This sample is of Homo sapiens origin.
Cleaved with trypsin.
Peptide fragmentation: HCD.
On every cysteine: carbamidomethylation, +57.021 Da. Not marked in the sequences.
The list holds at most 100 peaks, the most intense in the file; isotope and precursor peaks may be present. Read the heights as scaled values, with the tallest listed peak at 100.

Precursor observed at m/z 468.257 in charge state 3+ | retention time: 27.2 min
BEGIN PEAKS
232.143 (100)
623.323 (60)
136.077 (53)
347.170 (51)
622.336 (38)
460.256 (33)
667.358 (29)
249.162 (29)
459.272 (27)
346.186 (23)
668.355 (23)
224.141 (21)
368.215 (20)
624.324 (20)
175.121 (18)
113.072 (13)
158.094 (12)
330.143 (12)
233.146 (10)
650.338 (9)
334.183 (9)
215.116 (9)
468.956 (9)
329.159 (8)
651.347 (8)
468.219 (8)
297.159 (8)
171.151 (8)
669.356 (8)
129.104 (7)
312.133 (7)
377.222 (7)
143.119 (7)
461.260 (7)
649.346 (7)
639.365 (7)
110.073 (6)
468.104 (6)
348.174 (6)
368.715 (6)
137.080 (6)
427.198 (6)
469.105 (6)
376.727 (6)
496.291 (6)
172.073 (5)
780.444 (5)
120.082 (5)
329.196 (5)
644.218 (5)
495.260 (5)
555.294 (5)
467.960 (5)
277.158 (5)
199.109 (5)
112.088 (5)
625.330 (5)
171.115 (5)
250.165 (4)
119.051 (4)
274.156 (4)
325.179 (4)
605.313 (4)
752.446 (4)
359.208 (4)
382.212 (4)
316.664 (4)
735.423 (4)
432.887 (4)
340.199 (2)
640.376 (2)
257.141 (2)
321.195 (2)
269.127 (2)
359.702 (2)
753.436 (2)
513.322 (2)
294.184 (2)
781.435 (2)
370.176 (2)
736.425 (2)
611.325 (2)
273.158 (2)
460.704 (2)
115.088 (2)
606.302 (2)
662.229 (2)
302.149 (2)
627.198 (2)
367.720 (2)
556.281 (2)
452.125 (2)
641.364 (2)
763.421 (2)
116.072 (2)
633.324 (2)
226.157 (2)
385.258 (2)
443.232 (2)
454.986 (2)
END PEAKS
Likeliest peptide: [Acetyl]-AKPTGNGIYINGR
Probability: 99%
Modifications: acetylation on the N-terminus
Elemental formula: C61H99N19O19
Theoretical neutral mass: 1401.7365 Da
Backbone bonds with an ion: 7 of 12
Protein: Nectin-4 (NECTIN4, Q96NY8)
Residues: 494-506
Organism: Homo sapiens
Precursor neutral mass: 1401.749 Da
Peaks accounted for: 175.121 = y1 +R; 232.143 = y2 +G; 346.186 = y3 +N; 459.272 = y4 +I; 622.336 = y5 +Y; 735.423 = y6 +I; 368.215 = y6^2; 611.325 = b6; 781.435 = b8 +GI; 158.094 = y1-17; 215.116 = y2-17; 329.159 = y3-17; 605.313 = y5-17; 359.702 = y6-17^2; 224.141 = b2-18; 321.195 = b3-18; 297.159 = b6-18^2; 650.338 = b7-18; 763.421 = b8-18; 382.212 = b8-18^2; 753.436 = a8; 143.119 = GI-28 internal; 171.115 = GI internal; 172.073 = GN internal; 199.109 = PT internal; 226.157 = KP internal; 249.162 = IY-28 internal; 277.158 = IY internal; 330.143 = TGNG internal; 370.176 = PTGN internal; 427.198 = PTGNG internal; 112.088 = Imm-R-17; 136.077 = Imm-Y; 137.080 = Imm-Y+i; 233.146 = y2+i; 250.165 = IY-28 internal+i; 368.715 = y6^2+i; 736.425 = y6+i